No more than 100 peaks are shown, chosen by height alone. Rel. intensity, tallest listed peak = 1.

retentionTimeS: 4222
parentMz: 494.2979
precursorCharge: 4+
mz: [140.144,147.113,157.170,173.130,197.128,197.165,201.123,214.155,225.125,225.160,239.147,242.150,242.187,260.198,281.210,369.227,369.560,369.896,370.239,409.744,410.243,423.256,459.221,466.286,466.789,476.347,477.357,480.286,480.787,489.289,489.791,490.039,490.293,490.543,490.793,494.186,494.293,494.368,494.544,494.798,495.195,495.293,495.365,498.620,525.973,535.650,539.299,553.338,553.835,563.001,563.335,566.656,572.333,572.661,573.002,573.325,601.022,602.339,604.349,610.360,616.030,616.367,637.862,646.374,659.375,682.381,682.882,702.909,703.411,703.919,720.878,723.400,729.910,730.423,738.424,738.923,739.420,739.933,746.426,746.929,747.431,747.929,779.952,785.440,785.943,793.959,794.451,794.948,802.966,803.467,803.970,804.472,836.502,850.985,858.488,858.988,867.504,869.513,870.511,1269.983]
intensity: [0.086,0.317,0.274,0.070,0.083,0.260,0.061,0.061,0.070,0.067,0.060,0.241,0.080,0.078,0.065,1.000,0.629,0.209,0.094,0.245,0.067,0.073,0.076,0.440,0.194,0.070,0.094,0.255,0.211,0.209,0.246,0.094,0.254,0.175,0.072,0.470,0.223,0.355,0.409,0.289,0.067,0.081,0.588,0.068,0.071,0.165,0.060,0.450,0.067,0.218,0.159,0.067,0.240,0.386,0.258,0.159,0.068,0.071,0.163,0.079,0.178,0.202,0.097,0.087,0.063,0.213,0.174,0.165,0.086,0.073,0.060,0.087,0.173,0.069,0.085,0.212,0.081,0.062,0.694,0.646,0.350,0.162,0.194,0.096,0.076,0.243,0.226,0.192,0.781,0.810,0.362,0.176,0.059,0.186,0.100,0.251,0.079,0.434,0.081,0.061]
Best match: KLQLSLADFRRLC(+57.02)ILK
Confidence: 99%
Chemical formula: C89H156N26O22S
Precursor error: +0.8 ppm
Share of listed intensity explained: 51%
Cleavages seen: 9 of 15
Species: Homo sapiens
Precursor neutral mass: 1973.162 Da
Order not fixed by the main ion series: A7-D8, F9-I14
Peak annotations: 369.227 [y8+++], 803.467 [y13++ isotope], 802.966 [y13++], 746.426 [y12++], 746.929 [y12++ isotope], 369.560 [y8+++ isotope], 553.338 [y8++], 869.513 [b8], 803.970 [y13++ 2nd isotope], 747.431 [y12++ 2nd isotope], 147.113 [y1], 489.791 [p-H2O++++], 793.959 [y13-H2O++], 242.150 [internal LQ], 572.333 [b14+++], 794.451 [y13-NH3++], 369.896 [y8+++ 2nd isotope], 616.367 [y15+++ isotope], 794.948 [y13-NH3++ isotope], 616.030 [y15+++], 804.472 [y13++ 3rd isotope], 535.650 [y13+++], 702.909 [y11++], 747.929 [y12++ 3rd isotope], 858.488 [y14-NH3++], 637.862 [y10-NH3++], 370.239 [b3], 490.039 [p-NH3++++], 646.374 [y10++], 703.411 [y11++ isotope], 870.511 [b8 isotope], 242.187 [b2], 260.198 [y2], 602.339 [y9-NH3++], 173.130 [internal LS-CO], 225.160 [b2-NH3], 553.835 [y8++ isotope], 214.155 [internal LQ-CO], 201.123 [internal LS]

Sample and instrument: In terms of species, the sample is from Homo sapiens. Conditions of this sample: strain: U2OS; treatment: hydroxyurea; time: 24 h; extract: His10-SUMO-2 conjugate purification (denaturing). Peptides were generated by digestion with trypsin. Fragmentation | HCD.